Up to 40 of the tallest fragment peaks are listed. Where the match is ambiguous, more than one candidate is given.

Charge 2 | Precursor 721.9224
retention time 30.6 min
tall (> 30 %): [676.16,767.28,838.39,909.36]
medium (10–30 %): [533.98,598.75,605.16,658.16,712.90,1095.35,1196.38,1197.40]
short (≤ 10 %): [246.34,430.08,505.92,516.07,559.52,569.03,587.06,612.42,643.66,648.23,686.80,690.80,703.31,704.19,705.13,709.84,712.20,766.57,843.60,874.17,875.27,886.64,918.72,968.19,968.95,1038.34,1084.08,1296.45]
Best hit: FVTGEAAPTPLIVK
Posterior probability: 99%
Molecular formula: C68H111N15O19
Calculated mass: 1441.8181 Da
Error: +8.4 ppm
Backbone bonds with an ion: 8 of 13
Protein match: 23S rRNA (Cytosine1962-C5)-methyltransferase (C8U37_106115, A0A2T5IMC5)
Position in protein: 168-181
Taxon: Trichococcus patagoniensis
Residues whose order the peaks leave open: F1-V2, P8-T9, P10-V13
Identified fragments:
| m/z | ion |
|---|---|
| 569.03 | y5 |
| 767.28 | y7 |
| 838.39 | y8 |
| 909.36 | y9 |
| 1038.34 | y10 |
| 1095.35 | y11 |
| 1196.38 | y12 |
| 598.75 | y12^2 |
| 533.98 | b5 |
| 605.16 | b6 |
| 676.16 | b7 |
| 874.17 | b9 |
| 1296.45 | b13 |
| 516.07 | b5-H2O |
| 587.06 | b6-H2O |
| 658.16 | b7-H2O |
| 505.92 | a5 |
| 712.90 | prec-H2O^2 |
| 875.27 | b9+i |

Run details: In terms of species, the sample is from Trichococcus patagoniensis. Sample details: strain: DSM 18806T; material: cells; treatment: growth at 0 °C; extract: French press lysate, in-gel tryptic digest; fraction: gel slice c. Digestion enzyme: trypsin. The instrument was LTQ Orbitrap, and the fragmentation method was CID. MS2 resolution: low (0.5 m/z tolerance).